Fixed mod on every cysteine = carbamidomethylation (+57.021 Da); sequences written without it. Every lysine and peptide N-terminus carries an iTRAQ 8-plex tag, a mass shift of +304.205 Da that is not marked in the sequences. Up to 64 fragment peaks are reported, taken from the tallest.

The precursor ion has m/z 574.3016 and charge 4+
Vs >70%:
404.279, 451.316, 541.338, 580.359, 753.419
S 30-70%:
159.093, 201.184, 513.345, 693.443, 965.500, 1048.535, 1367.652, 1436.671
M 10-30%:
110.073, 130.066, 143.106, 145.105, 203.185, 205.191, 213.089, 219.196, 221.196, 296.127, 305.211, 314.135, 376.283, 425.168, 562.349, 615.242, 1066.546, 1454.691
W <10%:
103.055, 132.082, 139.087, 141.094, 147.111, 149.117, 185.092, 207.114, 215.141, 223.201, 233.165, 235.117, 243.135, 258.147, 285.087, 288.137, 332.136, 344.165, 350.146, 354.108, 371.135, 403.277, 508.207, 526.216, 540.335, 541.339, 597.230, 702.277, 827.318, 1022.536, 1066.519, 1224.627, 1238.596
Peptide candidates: {"VHPDPDTWDSFLEK": 0.99}
PTMs: only the fixed ones
Chemical formula: C91[13C]14H156N24[15N]2O31
Monoisotopic mass: 2293.1840 Da
Bond coverage: 10 of 13
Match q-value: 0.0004
Protein match: Sulfotransferase (LOC101088902, A0ABI7ZWZ8)
Residues: 148-161
Residues whose order the peaks leave open: P3-D4, P5-D6, W8-D9
Peak labels: 753.419 is b4, 404.279 is b1, 580.359 is y2, 451.316 is y1, 159.093 is imm W, 965.500 is b6, 693.443 is y3, 1367.652 is b9, 513.345 is a2, 1436.671 is b10-18, 1048.535 is b7-18, 562.349 is y2-18, 213.089 is int. PD, 1066.546 is b7, 305.211 is whole tag, 314.135 is int. PDT, 1454.691 is b10, 615.242 is int. PDTWD, 425.168 is int. PDPD, 376.283 is a1, 110.073 is imm H, 215.141 is int. LE-28, 350.146 is int. HPD, 235.117 is int. HP, 541.339 is b2, 243.135 is int. LE, 185.092 is int. PD-28, 526.216 is int. PDPDT, 702.277 is int. PDTWDS

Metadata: organism=Felis catus. Sample conditions: time: 7 days post-infection. Enzyme used for proteolysis: trypsin. Analysis was carried out on TripleTOF 5600.